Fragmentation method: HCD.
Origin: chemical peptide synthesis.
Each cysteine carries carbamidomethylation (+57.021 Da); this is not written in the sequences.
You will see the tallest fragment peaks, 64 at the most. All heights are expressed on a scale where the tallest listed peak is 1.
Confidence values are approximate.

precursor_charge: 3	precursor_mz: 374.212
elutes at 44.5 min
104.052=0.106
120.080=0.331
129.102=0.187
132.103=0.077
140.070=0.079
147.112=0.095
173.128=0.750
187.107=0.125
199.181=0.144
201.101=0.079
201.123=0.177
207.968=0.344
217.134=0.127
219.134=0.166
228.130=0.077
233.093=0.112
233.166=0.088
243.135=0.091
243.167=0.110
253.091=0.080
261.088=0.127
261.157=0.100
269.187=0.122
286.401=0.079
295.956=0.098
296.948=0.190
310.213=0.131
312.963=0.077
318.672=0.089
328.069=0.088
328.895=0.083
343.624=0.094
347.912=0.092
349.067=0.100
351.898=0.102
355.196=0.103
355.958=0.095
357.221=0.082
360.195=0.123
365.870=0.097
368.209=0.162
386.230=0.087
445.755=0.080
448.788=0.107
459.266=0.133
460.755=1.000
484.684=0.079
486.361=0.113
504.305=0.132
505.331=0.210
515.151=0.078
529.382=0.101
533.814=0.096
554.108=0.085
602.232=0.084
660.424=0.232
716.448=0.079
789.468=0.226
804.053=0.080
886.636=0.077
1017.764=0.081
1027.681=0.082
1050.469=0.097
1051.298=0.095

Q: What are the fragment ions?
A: 460.755 is y7++, 173.128 is a2, 660.424 is y5, 789.468 is y6, 129.102 is y1-H2O, 201.123 is b2, 368.209 is precursor-H2O+++, 243.167 is y2-NH3, 104.052 is imm M, 529.382 is y4, 147.112 is y1, 386.230 is y6-H2O++

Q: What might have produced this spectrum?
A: SIMEMLRLK, high, 99%

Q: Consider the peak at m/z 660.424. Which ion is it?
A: Ion: y5. m/z: 660.424. Corresponds to the last 5 residues (MLRLK), charge 1+.